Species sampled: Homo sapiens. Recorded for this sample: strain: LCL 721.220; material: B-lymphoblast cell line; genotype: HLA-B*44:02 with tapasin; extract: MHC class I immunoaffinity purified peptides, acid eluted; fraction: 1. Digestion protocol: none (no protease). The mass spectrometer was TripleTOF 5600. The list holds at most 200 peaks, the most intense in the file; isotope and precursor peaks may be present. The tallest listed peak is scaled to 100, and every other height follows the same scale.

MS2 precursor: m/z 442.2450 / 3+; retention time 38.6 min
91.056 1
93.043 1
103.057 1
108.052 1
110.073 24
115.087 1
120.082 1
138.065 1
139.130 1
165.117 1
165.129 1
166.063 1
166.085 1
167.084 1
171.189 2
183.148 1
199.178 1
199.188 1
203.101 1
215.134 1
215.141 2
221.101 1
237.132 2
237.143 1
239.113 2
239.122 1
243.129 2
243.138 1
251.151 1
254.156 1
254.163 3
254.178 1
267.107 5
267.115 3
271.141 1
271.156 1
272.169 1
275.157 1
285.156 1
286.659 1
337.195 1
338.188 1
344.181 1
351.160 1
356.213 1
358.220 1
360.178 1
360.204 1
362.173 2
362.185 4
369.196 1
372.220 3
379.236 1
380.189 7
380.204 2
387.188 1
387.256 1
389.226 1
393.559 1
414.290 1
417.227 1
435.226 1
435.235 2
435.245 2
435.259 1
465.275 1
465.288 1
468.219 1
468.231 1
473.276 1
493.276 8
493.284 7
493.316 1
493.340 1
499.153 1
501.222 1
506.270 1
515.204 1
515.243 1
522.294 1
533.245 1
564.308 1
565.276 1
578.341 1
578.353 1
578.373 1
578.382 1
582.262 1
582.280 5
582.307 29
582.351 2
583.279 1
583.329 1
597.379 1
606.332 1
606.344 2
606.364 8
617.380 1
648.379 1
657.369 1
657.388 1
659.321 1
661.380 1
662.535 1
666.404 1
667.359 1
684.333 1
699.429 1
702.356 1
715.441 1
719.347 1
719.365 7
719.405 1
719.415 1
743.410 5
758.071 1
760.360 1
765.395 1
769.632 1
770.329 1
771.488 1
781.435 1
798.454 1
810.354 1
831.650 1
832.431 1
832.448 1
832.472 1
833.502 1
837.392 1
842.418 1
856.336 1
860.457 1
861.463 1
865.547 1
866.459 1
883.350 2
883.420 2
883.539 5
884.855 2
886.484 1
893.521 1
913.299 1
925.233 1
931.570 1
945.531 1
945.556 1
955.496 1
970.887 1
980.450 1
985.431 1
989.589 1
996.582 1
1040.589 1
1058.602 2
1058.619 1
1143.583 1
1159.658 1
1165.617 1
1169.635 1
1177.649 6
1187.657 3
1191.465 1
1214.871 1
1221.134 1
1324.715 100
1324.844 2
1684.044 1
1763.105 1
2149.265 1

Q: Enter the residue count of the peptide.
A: Its length is 10 residues.

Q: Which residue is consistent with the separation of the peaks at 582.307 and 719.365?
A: The residue mass of histidine (H) is 137.059, which matches the gap of 137.058.

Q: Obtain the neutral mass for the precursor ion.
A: Take the m/z, subtract 1.00728, multiply what remains by 3, and you get 1323.713 Da.

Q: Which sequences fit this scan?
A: HEILLHPRYF
Probability correct: 0.99

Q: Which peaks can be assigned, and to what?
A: 166.085 [y1 +F] | 243.129 [y3 2+ +RY] | 582.307 [y4 +P] | 719.365 [y5 +H] | 360.178 [y5 2+] | 832.431 [y6 +L] | 945.531 [y7 +L] | 473.276 [y7 2+] | 1058.619 [y8 +I] | 1187.657 [y9 +E] | 267.107 [b2 +HE] | 380.189 [b3 +I] | 493.276 [b4 +L] | 606.364 [b5 +L] | 743.410 [b6 +H] | 372.220 [b6 2+] | 996.582 [b8 +PR] | 1159.658 [b9 +Y] | 468.231 [y3-NH3] | 565.276 [y4-NH3] | 1169.635 [y9-H2O] | 362.185 [b3-H2O] | 239.113 [a2] | 1324.715 [prec] | 251.151 [internal-LH] | 254.163 [internal-PR] | 417.227 [internal-PRY] | 110.073 [immonium H] | 120.082 [immonium F]

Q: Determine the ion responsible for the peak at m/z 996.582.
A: That peak, m/z 996.582, is b8: the first 8 residues (HEILLHPR), charge 1+.

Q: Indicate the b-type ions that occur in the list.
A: b2, b3, b4, b5, b6, b8 and b9.